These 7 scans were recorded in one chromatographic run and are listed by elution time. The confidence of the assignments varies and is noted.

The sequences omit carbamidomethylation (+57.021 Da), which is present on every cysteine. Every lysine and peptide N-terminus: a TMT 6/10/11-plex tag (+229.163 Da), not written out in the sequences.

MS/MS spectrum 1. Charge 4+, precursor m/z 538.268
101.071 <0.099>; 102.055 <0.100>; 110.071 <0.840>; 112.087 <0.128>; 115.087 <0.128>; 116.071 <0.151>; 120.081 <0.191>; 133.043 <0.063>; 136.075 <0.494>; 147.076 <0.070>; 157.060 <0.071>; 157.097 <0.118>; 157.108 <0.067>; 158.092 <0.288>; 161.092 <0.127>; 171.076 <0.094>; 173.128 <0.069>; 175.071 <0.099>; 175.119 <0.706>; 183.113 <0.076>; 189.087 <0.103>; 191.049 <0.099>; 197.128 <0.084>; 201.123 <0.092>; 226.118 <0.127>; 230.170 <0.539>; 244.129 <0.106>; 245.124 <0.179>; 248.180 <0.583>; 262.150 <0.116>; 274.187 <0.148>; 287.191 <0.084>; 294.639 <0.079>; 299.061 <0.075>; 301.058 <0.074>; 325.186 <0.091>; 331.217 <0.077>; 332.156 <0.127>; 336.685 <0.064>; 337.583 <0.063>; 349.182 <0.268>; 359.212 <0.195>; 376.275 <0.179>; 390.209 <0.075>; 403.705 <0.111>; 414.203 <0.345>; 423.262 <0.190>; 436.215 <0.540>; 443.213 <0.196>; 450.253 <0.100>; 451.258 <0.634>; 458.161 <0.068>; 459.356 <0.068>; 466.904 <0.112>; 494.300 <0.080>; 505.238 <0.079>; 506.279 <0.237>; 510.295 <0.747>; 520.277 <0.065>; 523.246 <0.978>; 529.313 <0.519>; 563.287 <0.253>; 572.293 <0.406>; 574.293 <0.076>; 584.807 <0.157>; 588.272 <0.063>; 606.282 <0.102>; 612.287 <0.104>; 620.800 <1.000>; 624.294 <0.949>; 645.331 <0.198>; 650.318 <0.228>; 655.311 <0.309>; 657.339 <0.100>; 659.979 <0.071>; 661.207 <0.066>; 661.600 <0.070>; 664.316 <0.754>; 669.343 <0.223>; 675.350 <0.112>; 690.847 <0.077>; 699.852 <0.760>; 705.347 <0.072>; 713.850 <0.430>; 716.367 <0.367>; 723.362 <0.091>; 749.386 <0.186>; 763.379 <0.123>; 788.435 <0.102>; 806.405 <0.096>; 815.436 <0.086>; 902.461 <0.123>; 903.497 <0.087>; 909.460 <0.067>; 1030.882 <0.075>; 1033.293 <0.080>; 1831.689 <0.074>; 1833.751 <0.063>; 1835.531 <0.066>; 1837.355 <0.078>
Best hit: EFYHYRDSVVTSSSSR at M+1
Assignment confidence: 0.99
Other contenders: nothing close
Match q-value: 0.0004
Annotated peaks:
620.800 b7++
523.246 y5
624.294 y6
110.071 imm. H
664.316 b8++
175.119 y1
436.215 y4
230.170 whole tag
136.075 imm. Y
713.850 b9++
414.203 b7+++
655.311 b8-H2O++
158.092 y1-NH3
349.182 y3
563.287 b6++
506.279 b2
669.343 b3
443.213 b8+++
359.212 b1
120.081 imm. F
245.124 y2-NH3
112.087 imm. R-NH3
161.092 internal-TS-CO
332.156 y3-NH3
763.379 b10++
262.150 y2
403.705 b4++
612.287 b7-NH3++
189.087 internal-TS
606.282 y6-H2O
102.055 imm. E
175.071 internal-SS
806.405 b4
171.076 internal-TS-H2O
201.123 internal-VT
723.362 y7
505.238 y5-H2O
331.217 a1
183.113 internal-VT-H2O
705.347 y7-H2O
157.060 internal-SS-H2O
147.076 internal-SS-CO
173.128 internal-VT-CO
909.460 y9
157.108 y1-H2O

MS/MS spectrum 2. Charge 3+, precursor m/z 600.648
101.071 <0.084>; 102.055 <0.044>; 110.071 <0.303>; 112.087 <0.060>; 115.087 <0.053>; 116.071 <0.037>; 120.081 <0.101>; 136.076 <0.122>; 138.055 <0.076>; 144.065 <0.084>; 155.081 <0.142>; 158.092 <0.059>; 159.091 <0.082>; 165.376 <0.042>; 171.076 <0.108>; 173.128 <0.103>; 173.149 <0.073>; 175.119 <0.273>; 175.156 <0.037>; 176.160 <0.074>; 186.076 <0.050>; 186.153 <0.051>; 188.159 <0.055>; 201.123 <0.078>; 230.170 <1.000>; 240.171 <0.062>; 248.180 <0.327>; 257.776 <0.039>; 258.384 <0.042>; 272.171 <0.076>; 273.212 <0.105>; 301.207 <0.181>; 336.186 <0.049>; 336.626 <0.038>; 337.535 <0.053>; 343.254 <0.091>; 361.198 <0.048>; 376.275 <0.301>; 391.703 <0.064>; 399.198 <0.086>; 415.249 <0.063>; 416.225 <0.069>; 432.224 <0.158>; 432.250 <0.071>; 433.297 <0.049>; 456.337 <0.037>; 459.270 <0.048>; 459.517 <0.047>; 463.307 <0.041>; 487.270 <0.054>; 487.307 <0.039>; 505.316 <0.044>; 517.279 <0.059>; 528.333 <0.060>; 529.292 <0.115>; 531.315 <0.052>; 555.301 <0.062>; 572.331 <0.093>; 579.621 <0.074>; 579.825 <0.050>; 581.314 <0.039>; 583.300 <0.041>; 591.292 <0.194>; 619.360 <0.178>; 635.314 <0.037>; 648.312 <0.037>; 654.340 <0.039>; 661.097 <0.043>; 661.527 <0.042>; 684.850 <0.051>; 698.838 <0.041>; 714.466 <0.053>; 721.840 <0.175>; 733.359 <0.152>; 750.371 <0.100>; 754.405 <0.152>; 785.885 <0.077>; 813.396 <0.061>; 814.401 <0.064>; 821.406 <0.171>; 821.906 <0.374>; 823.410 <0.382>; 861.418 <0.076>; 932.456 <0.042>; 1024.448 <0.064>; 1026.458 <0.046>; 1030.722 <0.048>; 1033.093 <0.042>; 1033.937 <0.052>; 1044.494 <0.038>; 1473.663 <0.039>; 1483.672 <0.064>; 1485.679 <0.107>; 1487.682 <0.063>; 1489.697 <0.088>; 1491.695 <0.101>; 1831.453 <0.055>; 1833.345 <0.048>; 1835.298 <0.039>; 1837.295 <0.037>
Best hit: AMVSNAQLDNEK + a sodium ion in place of a proton (+21.982 Da) (site open)
Assignment confidence: 0.40
Other contenders: nothing close
Annotated peaks:
230.170 whole tag
376.275 y1
301.207 b1
619.360 y3
273.212 a1
750.371 y11++
101.071 imm. Q
432.250 b2
531.315 b3
684.850 y10++
505.316 y2
102.055 imm. E
487.307 y2-H2O
635.314 y9++

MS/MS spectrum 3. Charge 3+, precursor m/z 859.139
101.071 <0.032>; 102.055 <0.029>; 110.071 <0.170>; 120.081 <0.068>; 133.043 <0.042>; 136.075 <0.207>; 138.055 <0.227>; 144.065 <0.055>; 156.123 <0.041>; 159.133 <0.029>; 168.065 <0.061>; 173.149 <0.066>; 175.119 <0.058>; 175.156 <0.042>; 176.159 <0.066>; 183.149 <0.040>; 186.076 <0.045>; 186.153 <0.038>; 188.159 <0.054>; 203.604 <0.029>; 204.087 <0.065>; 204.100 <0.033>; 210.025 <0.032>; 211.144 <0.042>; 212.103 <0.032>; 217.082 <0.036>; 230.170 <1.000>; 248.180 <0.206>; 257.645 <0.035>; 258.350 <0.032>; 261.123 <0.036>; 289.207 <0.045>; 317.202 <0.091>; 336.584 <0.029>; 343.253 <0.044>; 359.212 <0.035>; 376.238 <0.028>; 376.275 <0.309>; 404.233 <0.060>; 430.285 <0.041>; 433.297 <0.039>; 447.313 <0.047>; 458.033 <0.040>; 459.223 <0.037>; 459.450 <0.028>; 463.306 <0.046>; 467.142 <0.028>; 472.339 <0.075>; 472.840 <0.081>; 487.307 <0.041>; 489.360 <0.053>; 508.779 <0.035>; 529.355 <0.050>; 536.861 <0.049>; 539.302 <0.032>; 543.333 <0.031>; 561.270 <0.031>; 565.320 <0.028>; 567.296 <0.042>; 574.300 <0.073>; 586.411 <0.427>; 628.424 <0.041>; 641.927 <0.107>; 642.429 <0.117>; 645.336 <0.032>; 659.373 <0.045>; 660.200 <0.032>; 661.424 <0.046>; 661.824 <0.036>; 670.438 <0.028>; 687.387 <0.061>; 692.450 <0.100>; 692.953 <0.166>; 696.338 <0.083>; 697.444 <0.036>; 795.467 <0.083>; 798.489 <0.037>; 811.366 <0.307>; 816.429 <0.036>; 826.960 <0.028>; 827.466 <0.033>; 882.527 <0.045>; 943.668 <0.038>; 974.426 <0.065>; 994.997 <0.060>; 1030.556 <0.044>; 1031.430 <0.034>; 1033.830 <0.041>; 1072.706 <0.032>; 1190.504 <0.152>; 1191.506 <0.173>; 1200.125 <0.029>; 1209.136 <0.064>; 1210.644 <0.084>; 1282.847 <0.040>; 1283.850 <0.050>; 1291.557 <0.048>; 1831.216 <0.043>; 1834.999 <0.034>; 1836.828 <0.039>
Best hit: SSYEDYTDTPLEKPLK at M+2
Assignment confidence: 0.99
Other contenders: nothing close
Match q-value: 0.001
Annotated peaks:
230.170 whole tag
586.411 y3
376.275 y1
811.366 b5
136.075 imm. Y
1191.506 b8 13C
692.953 y8++ 13C
1190.504 b8
642.429 y7++ 13C
641.927 y7++
692.450 y8++
317.202 b1
696.338 b4
472.840 y4++ 13C
472.339 y4++
974.426 b6
404.233 b2
489.360 y2
1283.850 y7 13C
536.861 y5++
1291.557 b9
289.207 a1
567.296 b3
1282.847 y7
943.668 y4
697.444 internal-PLEK
1072.706 y5
539.302 a3
102.055 imm. E
376.238 a2

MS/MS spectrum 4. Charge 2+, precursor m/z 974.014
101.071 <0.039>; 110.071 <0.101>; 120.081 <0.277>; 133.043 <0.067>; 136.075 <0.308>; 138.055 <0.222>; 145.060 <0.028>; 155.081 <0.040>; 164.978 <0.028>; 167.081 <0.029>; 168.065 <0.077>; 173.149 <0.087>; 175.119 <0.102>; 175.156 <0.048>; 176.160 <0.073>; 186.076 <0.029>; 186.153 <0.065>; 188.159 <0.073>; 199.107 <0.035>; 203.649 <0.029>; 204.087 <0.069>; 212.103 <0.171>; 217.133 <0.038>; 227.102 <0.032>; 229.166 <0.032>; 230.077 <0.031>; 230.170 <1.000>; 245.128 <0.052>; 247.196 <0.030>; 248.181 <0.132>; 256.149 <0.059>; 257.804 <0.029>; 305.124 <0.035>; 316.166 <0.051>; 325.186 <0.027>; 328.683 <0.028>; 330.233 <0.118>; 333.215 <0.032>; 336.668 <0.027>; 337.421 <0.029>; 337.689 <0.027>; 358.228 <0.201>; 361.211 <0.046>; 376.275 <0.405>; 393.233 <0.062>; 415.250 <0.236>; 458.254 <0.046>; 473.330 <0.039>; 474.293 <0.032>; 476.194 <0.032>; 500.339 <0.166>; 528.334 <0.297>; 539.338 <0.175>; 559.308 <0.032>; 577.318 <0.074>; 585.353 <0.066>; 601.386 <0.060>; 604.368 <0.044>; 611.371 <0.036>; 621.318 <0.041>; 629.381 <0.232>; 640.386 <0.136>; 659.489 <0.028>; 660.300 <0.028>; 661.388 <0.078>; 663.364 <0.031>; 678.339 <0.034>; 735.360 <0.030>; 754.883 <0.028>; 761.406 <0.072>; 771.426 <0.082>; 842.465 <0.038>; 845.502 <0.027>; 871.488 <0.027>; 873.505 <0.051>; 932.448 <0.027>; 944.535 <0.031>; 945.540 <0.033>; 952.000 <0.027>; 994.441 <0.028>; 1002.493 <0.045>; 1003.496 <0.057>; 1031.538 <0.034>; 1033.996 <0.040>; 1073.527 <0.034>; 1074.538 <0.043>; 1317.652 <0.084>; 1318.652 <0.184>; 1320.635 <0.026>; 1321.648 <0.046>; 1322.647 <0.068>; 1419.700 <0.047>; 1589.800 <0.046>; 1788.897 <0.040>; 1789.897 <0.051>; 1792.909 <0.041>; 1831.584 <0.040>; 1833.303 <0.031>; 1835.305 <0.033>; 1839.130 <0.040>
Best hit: QGLTPFACAMTYK at M+1
Assignment confidence: 0.99
Other contenders: nothing close
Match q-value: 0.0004
Annotated peaks:
230.170 whole tag
376.275 y1
136.075 imm. Y
528.334 b3
120.081 imm. F
415.250 b2
629.381 b4
358.228 b1
1318.652 y9 13C
539.338 y2
500.339 a3
640.386 y3
330.233 a1
1317.652 y9
771.426 y4
133.043 imm. C(cam)
601.386 a4
1003.496 y6 13C
873.505 b6
316.166 internal-PFA
1002.493 y6
1074.538 y7 13C
101.071 imm. Q
842.465 y5
611.371 b4-H2O
1073.527 y7
945.540 b7 13C
476.194 internal-PFAC
944.535 b7
845.502 a6

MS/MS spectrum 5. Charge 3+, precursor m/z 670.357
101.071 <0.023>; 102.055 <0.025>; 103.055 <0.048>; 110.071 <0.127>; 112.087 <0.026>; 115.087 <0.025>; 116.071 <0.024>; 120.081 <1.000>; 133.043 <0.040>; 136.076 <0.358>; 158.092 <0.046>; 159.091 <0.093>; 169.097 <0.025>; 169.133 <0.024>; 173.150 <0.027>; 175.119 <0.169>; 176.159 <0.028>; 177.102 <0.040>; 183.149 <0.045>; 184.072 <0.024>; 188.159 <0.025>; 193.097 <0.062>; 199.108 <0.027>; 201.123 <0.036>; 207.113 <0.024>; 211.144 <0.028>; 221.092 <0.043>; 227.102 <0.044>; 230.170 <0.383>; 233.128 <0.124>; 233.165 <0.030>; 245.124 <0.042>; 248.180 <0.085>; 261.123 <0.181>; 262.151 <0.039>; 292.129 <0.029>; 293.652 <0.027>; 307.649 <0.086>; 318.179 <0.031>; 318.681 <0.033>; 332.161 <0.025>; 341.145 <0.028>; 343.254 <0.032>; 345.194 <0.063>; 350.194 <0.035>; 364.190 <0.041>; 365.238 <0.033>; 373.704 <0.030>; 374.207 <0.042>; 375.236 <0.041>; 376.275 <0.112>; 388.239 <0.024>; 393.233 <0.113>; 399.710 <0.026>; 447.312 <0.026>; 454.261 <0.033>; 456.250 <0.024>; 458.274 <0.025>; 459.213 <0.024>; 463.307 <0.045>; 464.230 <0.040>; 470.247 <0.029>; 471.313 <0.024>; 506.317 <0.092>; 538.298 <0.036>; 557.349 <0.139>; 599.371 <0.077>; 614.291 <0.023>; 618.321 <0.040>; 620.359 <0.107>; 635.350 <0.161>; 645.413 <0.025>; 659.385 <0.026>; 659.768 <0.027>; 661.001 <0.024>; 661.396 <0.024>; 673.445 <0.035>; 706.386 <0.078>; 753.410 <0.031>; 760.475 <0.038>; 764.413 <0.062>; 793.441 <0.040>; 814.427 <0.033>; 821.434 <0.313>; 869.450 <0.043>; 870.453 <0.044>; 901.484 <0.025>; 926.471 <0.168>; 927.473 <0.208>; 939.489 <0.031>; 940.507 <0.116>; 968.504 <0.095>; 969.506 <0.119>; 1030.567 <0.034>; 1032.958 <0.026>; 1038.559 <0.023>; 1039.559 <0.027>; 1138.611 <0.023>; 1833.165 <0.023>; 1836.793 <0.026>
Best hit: YLNSGGFIGYAPYISR at M+2
Assignment confidence: 0.99
Other contenders: nothing close
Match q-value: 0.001
Annotated peaks:
120.081 imm. F
230.170 whole tag
136.076 imm. Y
821.434 b6
927.473 y8 13C
261.123 internal-PY
175.119 y1
926.471 y8
635.350 y5
233.128 internal-PY-CO
969.506 b7 13C
940.507 a7
393.233 b1
620.359 b3
968.504 b7
506.317 b2
706.386 y6
193.097 internal-GY-CO
764.413 b5
158.092 y1-NH3
870.453 y7 13C
221.092 internal-GY
869.450 y7
374.207 internal-PYI
245.124 y2-NH3
375.236 y3
793.441 a6
618.321 y5-NH3
262.151 y2
201.123 internal-IS
538.298 y4
318.681 y5++ 13C
365.238 a1
318.179 y5++
292.129 internal-GYA
1039.559 y9
112.087 imm. R-NH3
332.161 internal-YAP
169.097 internal-AP
1138.611 b9

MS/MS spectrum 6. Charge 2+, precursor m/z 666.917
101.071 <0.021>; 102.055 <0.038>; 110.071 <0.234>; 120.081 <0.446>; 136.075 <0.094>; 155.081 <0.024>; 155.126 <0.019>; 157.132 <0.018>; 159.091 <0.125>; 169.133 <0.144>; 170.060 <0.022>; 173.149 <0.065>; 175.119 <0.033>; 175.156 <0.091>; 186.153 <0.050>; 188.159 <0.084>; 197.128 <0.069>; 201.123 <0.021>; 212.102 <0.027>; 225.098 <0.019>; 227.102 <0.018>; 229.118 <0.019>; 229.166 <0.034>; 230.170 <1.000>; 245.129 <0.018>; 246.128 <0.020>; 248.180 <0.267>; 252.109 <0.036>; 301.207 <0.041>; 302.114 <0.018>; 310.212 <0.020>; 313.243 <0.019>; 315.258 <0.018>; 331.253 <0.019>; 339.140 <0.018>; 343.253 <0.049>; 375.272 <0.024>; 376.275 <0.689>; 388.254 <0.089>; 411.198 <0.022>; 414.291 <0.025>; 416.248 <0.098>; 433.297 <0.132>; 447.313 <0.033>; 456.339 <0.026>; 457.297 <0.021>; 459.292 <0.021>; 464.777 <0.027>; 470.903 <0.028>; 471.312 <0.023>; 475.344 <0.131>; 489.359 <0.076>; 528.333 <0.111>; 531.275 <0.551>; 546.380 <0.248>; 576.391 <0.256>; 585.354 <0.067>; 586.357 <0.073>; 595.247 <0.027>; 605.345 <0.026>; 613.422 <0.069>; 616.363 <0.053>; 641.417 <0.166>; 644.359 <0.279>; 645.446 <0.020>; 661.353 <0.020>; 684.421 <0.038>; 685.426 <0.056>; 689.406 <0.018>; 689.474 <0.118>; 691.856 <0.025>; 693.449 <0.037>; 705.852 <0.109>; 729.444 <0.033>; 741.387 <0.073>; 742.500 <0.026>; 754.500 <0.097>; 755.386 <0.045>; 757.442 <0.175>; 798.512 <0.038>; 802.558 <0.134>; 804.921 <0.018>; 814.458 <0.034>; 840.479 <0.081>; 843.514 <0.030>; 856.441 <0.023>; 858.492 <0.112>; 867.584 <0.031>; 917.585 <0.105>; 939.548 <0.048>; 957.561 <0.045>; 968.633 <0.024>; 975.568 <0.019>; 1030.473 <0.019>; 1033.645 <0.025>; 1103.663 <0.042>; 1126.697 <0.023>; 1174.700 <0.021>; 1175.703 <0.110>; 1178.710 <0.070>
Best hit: WDLITVK
Assignment confidence: 0.99
Other contenders: nothing close
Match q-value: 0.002
Peptide ends: one end was not made by the enzyme
Annotated peaks:
230.170 whole tag
376.275 y1
531.275 b2
644.359 b3
576.391 y3
757.442 b4
802.558 y5
475.344 y2
159.091 imm. W
689.474 y4
858.492 b5
917.585 y6
416.248 b1
388.254 a1
840.479 b5-H2O
616.363 a3
939.548 b6-H2O
957.561 b6
729.444 a4
459.292 y6++

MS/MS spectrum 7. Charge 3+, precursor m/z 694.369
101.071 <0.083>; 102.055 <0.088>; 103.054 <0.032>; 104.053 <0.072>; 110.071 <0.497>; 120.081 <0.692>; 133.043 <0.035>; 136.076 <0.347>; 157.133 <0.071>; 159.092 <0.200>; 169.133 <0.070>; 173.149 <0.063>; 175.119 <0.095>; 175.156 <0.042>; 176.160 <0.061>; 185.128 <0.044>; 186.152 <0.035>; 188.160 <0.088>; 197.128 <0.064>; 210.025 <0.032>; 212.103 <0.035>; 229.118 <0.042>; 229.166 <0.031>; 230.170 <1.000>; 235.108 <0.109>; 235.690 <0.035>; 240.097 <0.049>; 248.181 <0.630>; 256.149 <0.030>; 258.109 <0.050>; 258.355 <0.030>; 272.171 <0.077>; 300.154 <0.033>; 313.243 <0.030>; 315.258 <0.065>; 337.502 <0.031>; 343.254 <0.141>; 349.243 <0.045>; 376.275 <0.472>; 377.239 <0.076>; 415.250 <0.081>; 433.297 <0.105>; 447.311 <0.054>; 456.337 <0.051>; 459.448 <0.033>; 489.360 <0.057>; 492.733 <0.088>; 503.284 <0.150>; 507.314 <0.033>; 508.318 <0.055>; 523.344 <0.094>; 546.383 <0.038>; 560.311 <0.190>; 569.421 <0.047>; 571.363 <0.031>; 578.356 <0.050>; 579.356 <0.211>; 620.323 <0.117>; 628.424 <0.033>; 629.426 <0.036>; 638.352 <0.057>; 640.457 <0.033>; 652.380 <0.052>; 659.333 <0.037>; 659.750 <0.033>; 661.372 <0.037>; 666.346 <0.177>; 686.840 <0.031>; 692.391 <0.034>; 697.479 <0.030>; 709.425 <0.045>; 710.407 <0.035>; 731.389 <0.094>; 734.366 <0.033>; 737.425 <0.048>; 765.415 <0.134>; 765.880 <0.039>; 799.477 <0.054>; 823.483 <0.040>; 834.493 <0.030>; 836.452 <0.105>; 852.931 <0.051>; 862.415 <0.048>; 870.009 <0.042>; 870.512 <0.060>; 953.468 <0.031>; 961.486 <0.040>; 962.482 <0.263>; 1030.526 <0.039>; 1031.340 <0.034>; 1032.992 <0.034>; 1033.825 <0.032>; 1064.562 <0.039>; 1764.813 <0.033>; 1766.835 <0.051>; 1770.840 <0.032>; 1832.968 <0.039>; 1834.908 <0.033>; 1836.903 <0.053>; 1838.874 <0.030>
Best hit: no confident match

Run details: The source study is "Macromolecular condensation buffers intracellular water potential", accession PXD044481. The sample analysed here came from Mus musculus. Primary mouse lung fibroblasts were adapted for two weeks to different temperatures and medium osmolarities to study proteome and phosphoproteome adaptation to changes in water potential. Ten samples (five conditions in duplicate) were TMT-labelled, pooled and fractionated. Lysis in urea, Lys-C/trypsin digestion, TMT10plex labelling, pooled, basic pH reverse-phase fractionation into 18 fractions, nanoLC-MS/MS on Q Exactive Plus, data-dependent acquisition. Recorded for this sample: material: primary lung fibroblasts; tmt channels: control, hypoosmotic, hyperosmotic, low temperature, high temperature (duplicates) mixed in one run. Proteolysis: trypsin. Spectra were acquired by HCD fragmentation.